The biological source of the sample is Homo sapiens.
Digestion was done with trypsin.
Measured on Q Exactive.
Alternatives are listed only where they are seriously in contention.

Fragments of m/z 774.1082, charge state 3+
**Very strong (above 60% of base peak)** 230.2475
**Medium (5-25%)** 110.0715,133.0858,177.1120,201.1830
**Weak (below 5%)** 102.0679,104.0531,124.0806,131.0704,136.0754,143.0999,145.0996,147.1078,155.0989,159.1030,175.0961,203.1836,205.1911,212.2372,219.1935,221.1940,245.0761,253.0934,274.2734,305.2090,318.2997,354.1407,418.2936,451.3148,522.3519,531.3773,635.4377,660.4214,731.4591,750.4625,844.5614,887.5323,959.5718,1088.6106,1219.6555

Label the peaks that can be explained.
- 104.0531: Imm-M
- 110.0715: Imm-H
- 305.2090: cleaved tag
- 354.1407: int(THD)
- 418.2936: b1+
- 451.3148: y1+
- 522.3519: y2+
- 531.3773: b2+
- 635.4377: y3+
- 660.4214: b3+
- 731.4591: b4+
- 750.4625: y4+
- 887.5323: y5+
- 959.5718: b6+
- 1088.6106: b7+
- 1219.6555: b8+

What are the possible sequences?
(itraq8)-LLEALDEMLTHDIAK(itraq8)
Reliability: 0.99

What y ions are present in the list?
y1, y2, y3, y4 and y5.

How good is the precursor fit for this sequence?
By calculation the m/z is 774.1063, which means an error of +2.5 ppm.